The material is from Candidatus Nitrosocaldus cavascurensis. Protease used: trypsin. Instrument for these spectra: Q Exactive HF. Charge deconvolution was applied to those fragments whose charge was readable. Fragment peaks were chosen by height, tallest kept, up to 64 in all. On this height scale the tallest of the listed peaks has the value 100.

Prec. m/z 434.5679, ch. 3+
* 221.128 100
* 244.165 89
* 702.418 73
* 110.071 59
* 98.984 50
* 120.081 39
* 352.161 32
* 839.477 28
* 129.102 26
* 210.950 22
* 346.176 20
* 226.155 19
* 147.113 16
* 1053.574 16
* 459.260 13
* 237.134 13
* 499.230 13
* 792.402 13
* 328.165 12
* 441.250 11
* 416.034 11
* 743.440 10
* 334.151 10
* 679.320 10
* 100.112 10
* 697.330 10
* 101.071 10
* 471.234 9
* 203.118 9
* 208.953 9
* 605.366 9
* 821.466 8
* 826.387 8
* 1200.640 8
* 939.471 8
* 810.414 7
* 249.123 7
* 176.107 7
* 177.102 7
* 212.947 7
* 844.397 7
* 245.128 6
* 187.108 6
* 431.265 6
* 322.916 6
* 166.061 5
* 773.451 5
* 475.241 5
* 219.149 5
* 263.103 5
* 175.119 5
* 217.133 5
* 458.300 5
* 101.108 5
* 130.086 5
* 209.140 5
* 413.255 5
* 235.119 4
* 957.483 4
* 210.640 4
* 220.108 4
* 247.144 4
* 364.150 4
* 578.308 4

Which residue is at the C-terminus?
K = lysine.

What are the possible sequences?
{"TFDVHPFTIPK": 0.99}

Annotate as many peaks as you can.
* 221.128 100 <a2>
* 244.165 89 <y2>
* 702.418 73 <y6>
* 110.071 59 <immonium H>
* 98.984 50 <unknown>
* 120.081 39 <immonium F>
* 352.161 32 <DVH internal>
* 839.477 28 <y7>
* 129.102 26 <y1-H2O>
* 210.950 22 <unknown>
* 346.176 20 <PFT internal>
* 226.155 19 <y2-H2O>
* 147.113 16 <y1>
* 1053.574 16 <y9>
* 459.260 13 <PFTI internal>
* 237.134 13 <VH internal>
* 499.230 13 <FDVH internal>
* 792.402 13 <unknown>
* 328.165 12 <PFT-H2O internal>
* 441.250 11 <unknown>
* 416.034 11 <unknown>
* 743.440 10 <unknown>
* 334.151 10 <unknown>
* 679.320 10 <b6-H2O>
* 100.112 10 <unknown>
* 697.330 10 <b6>
* 101.071 10 <unknown>
* 471.234 9 <unknown>
* 203.118 9 <unknown>
* 208.953 9 <unknown>
* 605.366 9 <y5>
* 821.466 8 <y7-H2O>
* 826.387 8 <b7-H2O>
* 1200.640 8 <y10>
* 939.471 8 <unknown>
* 810.414 7 <unknown>
* 249.123 7 <b2>
* 176.107 7 <unknown>
* 177.102 7 <unknown>
* 212.947 7 <unknown>
* 844.397 7 <b7>
* 245.128 6 <PF internal>
* 187.108 6 <unknown>
* 431.265 6 <unknown>
* 322.916 6 <unknown>
* 166.061 5 <unknown>
* 773.451 5 <unknown>
* 475.241 5 <unknown>
* 219.149 5 <unknown>
* 263.103 5 <FD internal>
* 175.119 5 <unknown>
* 217.133 5 <PF-CO internal>
* 458.300 5 <y4>
* 101.108 5 <immonium K>
* 130.086 5 <y1-NH3>
* 209.140 5 <VH-CO internal>
* 413.255 5 <unknown>
* 235.119 4 <HP internal>
* 957.483 4 <unknown>
* 210.640 4 <unknown>
* 220.108 4 <unknown>
* 247.144 4 <unknown>
* 364.150 4 <b3>
* 578.308 4 <unknown>